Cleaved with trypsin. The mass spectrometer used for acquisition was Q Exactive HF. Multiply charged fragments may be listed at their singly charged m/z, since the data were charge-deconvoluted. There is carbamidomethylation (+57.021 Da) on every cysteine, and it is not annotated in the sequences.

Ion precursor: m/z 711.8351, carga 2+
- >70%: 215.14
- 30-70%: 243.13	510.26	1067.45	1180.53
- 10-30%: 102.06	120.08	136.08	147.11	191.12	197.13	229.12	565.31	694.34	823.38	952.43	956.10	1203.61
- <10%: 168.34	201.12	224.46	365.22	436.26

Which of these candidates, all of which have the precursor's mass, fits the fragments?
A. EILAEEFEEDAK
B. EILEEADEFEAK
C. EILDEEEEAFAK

Chosen: C (EILDEEEEAFAK). Counting the matched b and y ions gives 4 for A, 4 for B and 10 for C.

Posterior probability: 99%
Fragment annotation:
102.06  a1
120.08  F immonium
147.11  y1
201.12  y2-NH3
215.14  a2
243.13  b2
365.22  y3
436.26  y4
565.31  y5
694.34  y6
823.38  y7
952.43  y8
1067.45  y9
1180.53  y10